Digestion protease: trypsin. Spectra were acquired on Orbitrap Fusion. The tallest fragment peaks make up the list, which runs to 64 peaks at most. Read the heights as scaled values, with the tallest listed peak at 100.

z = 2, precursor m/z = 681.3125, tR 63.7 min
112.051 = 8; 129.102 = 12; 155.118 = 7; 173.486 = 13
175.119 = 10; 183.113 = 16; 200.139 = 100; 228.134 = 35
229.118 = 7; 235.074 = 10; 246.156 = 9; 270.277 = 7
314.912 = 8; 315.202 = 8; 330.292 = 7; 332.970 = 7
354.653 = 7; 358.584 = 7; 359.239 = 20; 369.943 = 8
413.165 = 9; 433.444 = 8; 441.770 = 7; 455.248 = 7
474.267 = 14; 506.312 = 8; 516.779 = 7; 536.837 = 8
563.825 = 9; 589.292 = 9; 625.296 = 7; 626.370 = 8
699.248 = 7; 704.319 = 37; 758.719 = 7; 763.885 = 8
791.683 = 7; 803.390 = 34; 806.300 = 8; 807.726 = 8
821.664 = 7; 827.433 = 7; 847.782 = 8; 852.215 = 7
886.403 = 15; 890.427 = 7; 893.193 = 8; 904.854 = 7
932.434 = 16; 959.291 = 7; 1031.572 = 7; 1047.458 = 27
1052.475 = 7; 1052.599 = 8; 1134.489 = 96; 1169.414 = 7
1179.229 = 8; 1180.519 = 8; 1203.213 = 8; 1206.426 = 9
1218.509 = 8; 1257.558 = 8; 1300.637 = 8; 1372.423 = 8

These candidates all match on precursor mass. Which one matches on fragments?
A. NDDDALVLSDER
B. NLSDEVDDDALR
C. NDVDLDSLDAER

Candidate B: NLSDEVDDDALR.

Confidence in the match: 99%
Annotated peaks: 175.119: y1, 200.139: a2, 228.134: b2, 229.118: EV internal, 359.239: y3, 413.165: b4-NH3, 474.267: y4, 589.292: y5, 704.319: y6, 803.390: y7, 932.434: y8, 1047.458: y9, 1134.489: y10